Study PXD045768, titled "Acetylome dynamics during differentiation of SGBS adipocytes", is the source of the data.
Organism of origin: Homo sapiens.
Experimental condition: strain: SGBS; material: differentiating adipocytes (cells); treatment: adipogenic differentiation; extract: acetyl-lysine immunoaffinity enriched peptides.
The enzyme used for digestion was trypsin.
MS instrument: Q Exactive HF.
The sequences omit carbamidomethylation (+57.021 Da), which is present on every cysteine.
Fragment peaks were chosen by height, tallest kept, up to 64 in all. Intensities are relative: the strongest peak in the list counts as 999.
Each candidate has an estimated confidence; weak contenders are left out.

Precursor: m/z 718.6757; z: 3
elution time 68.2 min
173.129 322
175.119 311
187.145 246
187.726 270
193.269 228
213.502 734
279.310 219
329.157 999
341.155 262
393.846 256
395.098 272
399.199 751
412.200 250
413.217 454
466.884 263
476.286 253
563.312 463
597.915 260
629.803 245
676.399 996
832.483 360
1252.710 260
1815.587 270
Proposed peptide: SLQNCCLTGAGCGVLSSTLR - 0.90
Molecular formula: C85H148N28O31S3
Calculated monoisotopic mass: 2153.0027 Da
Mass error: +1.2 ppm
Bond coverage: 5 of 19
Specificity: one end was not made by the enzyme
Order taken from the database: S1-C12, G13-V14, S17-L19
Fragment ions: a2 173.129; y1 175.119; y4 476.286; y5 563.312; y6 676.399; y8 832.483